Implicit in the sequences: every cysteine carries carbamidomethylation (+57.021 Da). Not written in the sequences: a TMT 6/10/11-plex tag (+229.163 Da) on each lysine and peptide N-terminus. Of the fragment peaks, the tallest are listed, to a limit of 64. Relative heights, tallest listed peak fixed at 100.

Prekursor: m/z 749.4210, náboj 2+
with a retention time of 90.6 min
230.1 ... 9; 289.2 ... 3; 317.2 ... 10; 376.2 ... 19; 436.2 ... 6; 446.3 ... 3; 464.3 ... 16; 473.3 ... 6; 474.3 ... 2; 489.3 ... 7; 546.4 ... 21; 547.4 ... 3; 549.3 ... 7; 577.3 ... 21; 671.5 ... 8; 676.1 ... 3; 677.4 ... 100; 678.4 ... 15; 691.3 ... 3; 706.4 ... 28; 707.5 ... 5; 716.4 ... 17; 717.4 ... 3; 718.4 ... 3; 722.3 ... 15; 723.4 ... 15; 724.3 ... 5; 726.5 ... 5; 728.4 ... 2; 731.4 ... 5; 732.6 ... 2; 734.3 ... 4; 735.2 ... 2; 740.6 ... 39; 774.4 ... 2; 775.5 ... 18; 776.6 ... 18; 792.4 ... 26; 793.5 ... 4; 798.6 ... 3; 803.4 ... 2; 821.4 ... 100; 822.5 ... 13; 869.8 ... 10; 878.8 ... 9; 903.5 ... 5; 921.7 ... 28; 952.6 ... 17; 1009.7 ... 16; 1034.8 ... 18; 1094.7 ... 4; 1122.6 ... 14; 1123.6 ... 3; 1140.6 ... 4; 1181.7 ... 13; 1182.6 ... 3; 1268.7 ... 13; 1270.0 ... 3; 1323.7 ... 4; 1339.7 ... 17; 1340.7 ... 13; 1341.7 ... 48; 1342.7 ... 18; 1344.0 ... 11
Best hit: SFLEDMGLK, 99%
Modified residues: only the fixed ones
Precursor error: -2.7 ppm
Matched intensity: 58%
Backbone bonds with an ion: 8 of 8
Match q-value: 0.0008
Protein match: Alpha-2-macroglobulin (A2M, P01023)
Protein positions: 668-676
Protein's organism: Homo sapiens
Identified fragments:
m/z 376.2: y1
m/z 489.3: y2
m/z 546.4: y3
m/z 677.4: y4
m/z 792.4: y5
m/z 1181.7: y8
m/z 317.2: b1
m/z 464.3: b2
m/z 577.3: b3
m/z 706.4: b4
m/z 821.4: b5
m/z 1122.6: b8
m/z 774.4: y5-H2O
m/z 775.5: y5-NH3
m/z 903.5: y6-H2O
m/z 446.3: b2-H2O
m/z 803.4: b5-H2O
m/z 289.2: a1
m/z 436.2: a2
m/z 549.3: a3
m/z 740.6: p-H2O^2
m/z 547.4: y3+i
m/z 678.4: y4+i
m/z 707.5: b4+i
m/z 822.5: b5+i
m/z 1123.6: b8+i
m/z 1182.6: y8+i

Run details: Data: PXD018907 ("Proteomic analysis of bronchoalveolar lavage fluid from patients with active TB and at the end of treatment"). The specimen is from Homo sapiens. Recorded for this sample: material: bronchoalveolar lavage fluid supernatant; mixed groups: active TB pretreatment and end of treatment in one TMT set; extract: albumin and IgG depleted, C18 StageTip fractionated peptides; fraction: fraction 7. enzyme=trypsin. These are CID spectra acquired on Orbitrap Fusion Lumos. Fragment masses are of low resolution, good to about 0.5 m/z.